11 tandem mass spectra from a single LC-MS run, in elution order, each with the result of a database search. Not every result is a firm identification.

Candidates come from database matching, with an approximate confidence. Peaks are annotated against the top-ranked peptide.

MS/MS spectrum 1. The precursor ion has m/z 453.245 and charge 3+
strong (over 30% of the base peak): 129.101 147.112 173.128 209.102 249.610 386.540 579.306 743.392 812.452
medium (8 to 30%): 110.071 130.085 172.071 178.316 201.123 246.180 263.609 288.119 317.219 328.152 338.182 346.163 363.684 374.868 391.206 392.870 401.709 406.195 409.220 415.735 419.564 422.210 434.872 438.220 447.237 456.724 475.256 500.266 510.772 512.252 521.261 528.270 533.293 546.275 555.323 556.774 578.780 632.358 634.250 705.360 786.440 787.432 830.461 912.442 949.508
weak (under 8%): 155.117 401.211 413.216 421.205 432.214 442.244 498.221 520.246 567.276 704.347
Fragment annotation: 147.112 y1 +K; 246.180 y2 +V; 317.219 y3 +A; 533.293 y5 +SE; 632.358 y6 +V; 812.452 y8 +PT[-18.0106]; 949.508 y9 +H; 475.256 y9^2; 510.772 y10^2 +A; 579.306 y11^2 +H; 386.540 y11^3; 419.564 y12^3 +V; 201.123 b2 +TV; 338.182 b3 +H; 409.220 b4 +A; 546.275 b5 +H; 363.684 b7^2 +PT[-18.0106]; 413.216 b8^2 +V; 521.261 b10^2 +SE; 556.774 b11^2 +A; 129.101 y1-H2O; 130.085 y1-NH3; 391.206 b4-H2O; 528.270 b5-H2O; 512.252 b10-H2O^2; 173.128 a2; 447.237 precursor-H2O^3; 209.102 internal HA; 288.119 internal SEA; 346.163 internal HAH; 567.276 internal PT[-18.0106]VSEA; 110.071 imm. H
Proposed sequence: TVHAHPT[-18.0106]VSEAVK
Est. probability: 85%
PTMs: dehydration on T7
Bond coverage: 10 of 12
Neutral mass: 1356.713 Da
Residues the ladder does not order: P6-T7, S9-E10

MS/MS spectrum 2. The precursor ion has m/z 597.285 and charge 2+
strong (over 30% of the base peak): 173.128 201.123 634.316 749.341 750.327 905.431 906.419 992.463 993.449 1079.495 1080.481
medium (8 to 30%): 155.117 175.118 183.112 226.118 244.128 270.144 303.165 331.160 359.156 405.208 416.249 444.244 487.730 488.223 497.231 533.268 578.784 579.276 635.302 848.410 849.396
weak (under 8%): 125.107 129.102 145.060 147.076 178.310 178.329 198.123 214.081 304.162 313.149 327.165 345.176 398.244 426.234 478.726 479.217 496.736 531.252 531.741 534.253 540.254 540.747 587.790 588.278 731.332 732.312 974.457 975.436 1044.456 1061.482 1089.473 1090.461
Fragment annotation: 175.118 y1 +R; 304.162 y2 +E; 405.208 y3 +T; 534.253 y4 +Q[+0.9840]; 635.302 y5 +T; 750.327 y6 +D; 849.396 y7 +V; 906.419 y8 +G; 993.449 y9 +S; 497.231 y9^2; 1080.481 y10 +S; 540.747 y10^2; 201.123 b2 +LS; 345.176 b4 +SG; 444.244 b5 +V; 732.312 y6-H2O; 975.436 y9-H2O; 488.223 y9-H2O^2; 531.741 y10-H2O^2; 183.112 b2-H2O; 270.144 b3-H2O; 327.165 b4-H2O; 426.234 b5-H2O; 173.128 a2; 416.249 a5; 588.278 precursor-H2O^2; 145.060 internal SG; 226.118 internal SGV-H2O; 244.128 internal SGV; 331.160 internal SSGV; 359.156 internal SGVD
Proposed sequence: LSSGVDTQ[+0.9840]TER
Est. probability: 80%
Other candidates: LSSGVDTQTER selected as M+1 15%
Deamidation and a 13C precursor both add about 1 Da.
Neutral mass: 1192.555 Da

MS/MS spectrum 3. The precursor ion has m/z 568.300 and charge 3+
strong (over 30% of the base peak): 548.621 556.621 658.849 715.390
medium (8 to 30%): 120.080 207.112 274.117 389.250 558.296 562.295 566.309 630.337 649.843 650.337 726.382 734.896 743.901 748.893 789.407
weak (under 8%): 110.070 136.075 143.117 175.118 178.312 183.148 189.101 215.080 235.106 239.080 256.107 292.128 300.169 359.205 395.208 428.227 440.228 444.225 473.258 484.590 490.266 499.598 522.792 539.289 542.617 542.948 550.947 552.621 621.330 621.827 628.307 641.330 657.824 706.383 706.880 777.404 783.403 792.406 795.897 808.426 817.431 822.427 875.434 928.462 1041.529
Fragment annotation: 175.118 y1 +R; 389.250 y3 +LT; 789.407 y7; 395.208 y7^2; 473.258 y8^2 +R; 522.792 y9^2 +V; 566.309 y10^2 +S; 630.337 y11^2 +Q; 658.849 y12^2 +G; 715.390 y13^2 +I; 743.901 y14^2 +G; 817.431 y15^2 +F; 274.117 b3 +S[-18.0106]FG; 444.225 b5 +IG; 657.824 b13^2; 621.330 y11-H2O^2; 621.827 y11-NH3^2; 649.843 y12-H2O^2; 650.337 y12-NH3^2; 706.383 y13-H2O^2; 706.880 y13-NH3^2; 734.896 y14-H2O^2; 808.426 y15-H2O^2; 256.107 b3-H2O; 189.101 a2; 562.295 precursor-H2O^3; 120.080 imm. F
Proposed sequence: S[-18.0106]FGIGQSVRPTSDLTR
Est. probability: 50%
Neutral mass: 1701.878 Da

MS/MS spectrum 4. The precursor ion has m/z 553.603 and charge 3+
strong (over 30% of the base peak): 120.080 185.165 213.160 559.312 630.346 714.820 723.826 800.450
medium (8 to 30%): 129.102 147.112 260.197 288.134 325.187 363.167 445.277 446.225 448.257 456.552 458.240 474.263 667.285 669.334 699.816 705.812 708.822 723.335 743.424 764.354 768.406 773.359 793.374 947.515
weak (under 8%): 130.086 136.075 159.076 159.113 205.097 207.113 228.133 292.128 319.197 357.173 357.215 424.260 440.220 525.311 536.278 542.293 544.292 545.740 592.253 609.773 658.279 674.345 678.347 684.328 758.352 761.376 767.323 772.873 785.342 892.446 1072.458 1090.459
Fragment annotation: 147.112 y1 +K; 260.197 y2 +L; 445.277 y4 +AN; 559.312 y5 +N; 785.342 y7 +SD[+23.9581]; 1090.459 y10 +SAF; 545.740 y10^2; 609.773 y11^2 +Q; 667.285 y12^2 +D; 723.826 y13^2 +L; 773.359 y14^2 +V; 213.160 b2 +IV; 129.102 y1-H2O; 130.086 y1-NH3; 357.215 y3-NH3; 542.293 y5-NH3; 767.323 y7-H2O; 1072.458 y10-H2O; 658.279 y12-H2O^2; 714.820 y13-H2O^2; 764.354 y14-H2O^2; 185.165 a2; 159.076 internal SA; 228.133 internal NL; 120.080 imm. F
Proposed sequence: IVLDQSAFSDNANLK with an aluminium ion in place of three protons (+23.958 Da); the site is not settled
Est. probability: 90%
Neutral mass: 1657.787 Da

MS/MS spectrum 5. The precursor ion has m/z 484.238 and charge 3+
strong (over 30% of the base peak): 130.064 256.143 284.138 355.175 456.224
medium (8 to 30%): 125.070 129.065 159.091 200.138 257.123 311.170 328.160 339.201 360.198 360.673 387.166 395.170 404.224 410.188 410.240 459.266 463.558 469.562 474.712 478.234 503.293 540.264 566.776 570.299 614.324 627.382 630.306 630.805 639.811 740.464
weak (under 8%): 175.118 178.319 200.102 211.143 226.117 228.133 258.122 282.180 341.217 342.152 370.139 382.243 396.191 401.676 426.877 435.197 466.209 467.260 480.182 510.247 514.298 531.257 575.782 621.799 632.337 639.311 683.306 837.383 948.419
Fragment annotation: 175.118 y1 +R; 404.224 y3 +TQ; 503.293 y4 +V; 129.065 b2 +GA; 257.123 b3 +Q; 328.160 b4 +A; 948.419 b9; 478.234 precursor-H2O^3; 159.091 imm. W
Proposed sequence: GAQALPWAEVTQR and an aluminium ion in place of three protons (+23.958 Da), position not fixed by the fragments
Est. probability: 40%
Neutral mass: 1449.692 Da

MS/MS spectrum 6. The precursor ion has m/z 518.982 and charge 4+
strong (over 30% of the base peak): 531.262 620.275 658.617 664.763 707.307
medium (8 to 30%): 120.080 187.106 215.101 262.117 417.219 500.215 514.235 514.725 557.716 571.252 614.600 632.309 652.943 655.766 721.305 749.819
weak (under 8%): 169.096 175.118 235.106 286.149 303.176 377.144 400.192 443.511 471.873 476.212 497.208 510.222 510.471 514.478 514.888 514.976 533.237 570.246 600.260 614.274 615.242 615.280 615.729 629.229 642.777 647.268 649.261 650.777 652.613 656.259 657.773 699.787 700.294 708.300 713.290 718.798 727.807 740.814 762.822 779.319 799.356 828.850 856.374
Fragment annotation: 175.118 y1 +R; 303.176 y2 +Q; 417.219 y3 +N; 531.262 y4 +N; 632.309 y5 +T; 749.819 y13^2; 799.356 y14^2 +V; 856.374 y15^2 +N; 215.101 b2 +VD; 476.212 b4 +FN; 286.149 y2-NH3; 400.192 y3-NH3; 514.235 y4-NH3; 615.280 y5-NH3; 740.814 y13-H2O^2; 187.106 a2; 514.478 precursor-H2O^4; 514.725 precursor-NH3^4; 377.144 internal DFN; 120.080 imm. F; 514.976 precursor-NH3^4+i
Proposed sequence: VDFNVPFDGQGNITNNQR and a calcium ion in place of two protons (+37.947 Da), position not fixed by the fragments
Est. probability: 90%
Neutral mass: 2071.899 Da

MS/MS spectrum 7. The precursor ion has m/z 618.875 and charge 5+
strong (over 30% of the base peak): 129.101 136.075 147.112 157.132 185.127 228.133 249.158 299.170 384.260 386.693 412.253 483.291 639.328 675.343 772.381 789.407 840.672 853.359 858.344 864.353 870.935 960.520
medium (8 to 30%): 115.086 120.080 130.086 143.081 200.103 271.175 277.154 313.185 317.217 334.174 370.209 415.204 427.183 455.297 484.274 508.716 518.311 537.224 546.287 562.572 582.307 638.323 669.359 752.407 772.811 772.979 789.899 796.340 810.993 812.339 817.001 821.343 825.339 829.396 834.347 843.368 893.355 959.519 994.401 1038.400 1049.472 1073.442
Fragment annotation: nothing assigned
Proposed sequence: not identified
Neutral mass: 3089.339 Da

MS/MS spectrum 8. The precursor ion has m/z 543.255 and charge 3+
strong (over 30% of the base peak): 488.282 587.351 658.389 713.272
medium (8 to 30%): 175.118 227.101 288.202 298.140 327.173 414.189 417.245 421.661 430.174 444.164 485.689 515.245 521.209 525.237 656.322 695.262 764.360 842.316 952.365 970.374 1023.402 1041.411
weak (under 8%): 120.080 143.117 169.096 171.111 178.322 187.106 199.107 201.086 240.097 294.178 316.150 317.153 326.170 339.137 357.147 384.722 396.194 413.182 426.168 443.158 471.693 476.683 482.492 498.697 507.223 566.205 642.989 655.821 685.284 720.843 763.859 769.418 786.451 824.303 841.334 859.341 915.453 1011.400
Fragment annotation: 175.118 y1 +R; 288.202 y2 +I; 417.245 y3 +E; 488.282 y4 +A; 587.351 y5 +V; 294.178 y5^2; 658.389 y6 +A; 786.451 y7 +Q; 187.106 b2 +VS; 316.150 b3 +E; 566.205 b5 +PE[+23.9581]; 713.272 b6 +F; 842.316 b7 +E; 970.374 b8 +Q; 1041.411 b9 +A; 769.418 y7-NH3; 384.722 y7-H2O^2; 169.096 b2-H2O; 298.140 b3-H2O; 695.262 b6-H2O; 824.303 b7-H2O; 952.365 b8-H2O; 1023.402 b9-H2O; 143.117 internal AV-CO; 171.111 internal AV; 199.107 internal EP-CO; 201.086 internal AE; 227.101 internal EP; 120.080 imm. F
Proposed sequence: VSEPEFEQAVAEIR and an aluminium ion in place of three protons (+23.958 Da), position not fixed by the fragments
Est. probability: 90%
Neutral mass: 1626.743 Da

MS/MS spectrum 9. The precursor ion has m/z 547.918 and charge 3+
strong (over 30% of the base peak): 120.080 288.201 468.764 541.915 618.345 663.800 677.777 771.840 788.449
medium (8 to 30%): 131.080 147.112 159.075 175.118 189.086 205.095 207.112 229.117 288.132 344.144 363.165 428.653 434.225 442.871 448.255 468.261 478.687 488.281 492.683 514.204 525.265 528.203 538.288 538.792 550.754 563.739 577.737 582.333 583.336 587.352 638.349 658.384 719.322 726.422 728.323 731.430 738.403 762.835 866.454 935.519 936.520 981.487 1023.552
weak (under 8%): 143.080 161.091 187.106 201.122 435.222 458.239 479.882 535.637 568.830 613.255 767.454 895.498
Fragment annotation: 175.118 y1 +R; 288.201 y2 +I; 488.281 y4 +AE; 587.352 y5 +V; 658.384 y6 +A; 550.754 y9^2 +FE[+37.9469]Q; 663.800 y11^2 +PE; 442.871 y11^3; 728.323 y12^2 +E; 771.840 y13^2 +S; 187.106 b2 +VS; 719.322 y12-H2O^2; 762.835 y13-H2O^2; 541.915 precursor-H2O^3; 120.080 imm. F
Proposed sequence: VSEPEFEQAVAEIR + a calcium ion in place of two protons (+37.947 Da) (site open)
Est. probability: 90%
Neutral mass: 1640.732 Da

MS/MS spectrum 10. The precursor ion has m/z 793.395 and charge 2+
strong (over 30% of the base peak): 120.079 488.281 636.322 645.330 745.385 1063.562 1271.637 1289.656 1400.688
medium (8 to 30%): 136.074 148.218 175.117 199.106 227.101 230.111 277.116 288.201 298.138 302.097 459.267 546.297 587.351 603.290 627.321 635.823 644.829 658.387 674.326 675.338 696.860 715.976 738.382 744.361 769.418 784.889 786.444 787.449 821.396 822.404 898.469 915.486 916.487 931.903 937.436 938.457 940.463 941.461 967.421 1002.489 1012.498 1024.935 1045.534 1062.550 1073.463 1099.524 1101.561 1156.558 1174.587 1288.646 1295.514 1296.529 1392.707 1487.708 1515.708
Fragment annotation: nothing assigned
Proposed sequence: unassigned
Neutral mass: 1584.775 Da

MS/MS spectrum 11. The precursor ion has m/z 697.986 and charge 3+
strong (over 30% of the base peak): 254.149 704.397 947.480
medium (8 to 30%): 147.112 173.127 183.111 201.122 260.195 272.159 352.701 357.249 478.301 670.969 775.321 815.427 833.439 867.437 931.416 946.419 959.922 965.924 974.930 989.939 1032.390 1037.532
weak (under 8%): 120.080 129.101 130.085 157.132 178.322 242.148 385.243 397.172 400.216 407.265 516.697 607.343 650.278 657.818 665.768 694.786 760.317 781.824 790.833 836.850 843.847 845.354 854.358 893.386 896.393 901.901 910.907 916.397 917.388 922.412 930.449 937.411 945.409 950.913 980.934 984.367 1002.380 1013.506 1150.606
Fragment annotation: 147.112 y1 +K; 260.195 y2 +L; 407.265 y3 +F; 478.301 y4 +A; 607.343 y5 +E; 704.397 y6 +P; 352.701 y6^2; 833.439 y7 +E; 947.480 y8 +N; 854.358 y14^2; 910.907 y15^2 +L; 946.419 y16^2 +A; 989.939 y17^2 +S; 201.122 b2 +IS; 272.159 b3 +A; 385.243 b4 +L; 1032.390 b9; 129.101 y1-H2O; 130.085 y1-NH3; 815.427 y7-H2O; 930.449 y8-NH3; 781.824 y13-NH3^2; 845.354 y14-H2O^2; 901.901 y15-H2O^2; 937.411 y16-H2O^2; 980.934 y17-H2O^2; 183.111 b2-H2O; 254.149 b3-H2O; 173.127 a2; 357.249 a4; 242.148 internal LQ; 400.216 internal SALQ; 120.080 imm. F
Proposed sequence: ISALQSYSELNEPEAFLK with an iron(III) ion in place of three protons (+52.911 Da); the site is not settled
Est. probability: 90%
Neutral mass: 2090.936 Da

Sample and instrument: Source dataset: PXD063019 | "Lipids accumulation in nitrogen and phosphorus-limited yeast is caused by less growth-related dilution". The study covers Yarrowia lipolytica and Rhodotorula toruloides. Experimental condition: strain: IFO0880; material: cells; method: label-free data-dependent acquisition, Orbitrap Fusion Lumos. Proteolytic enzyme: trypsin. Frag. method: HCD.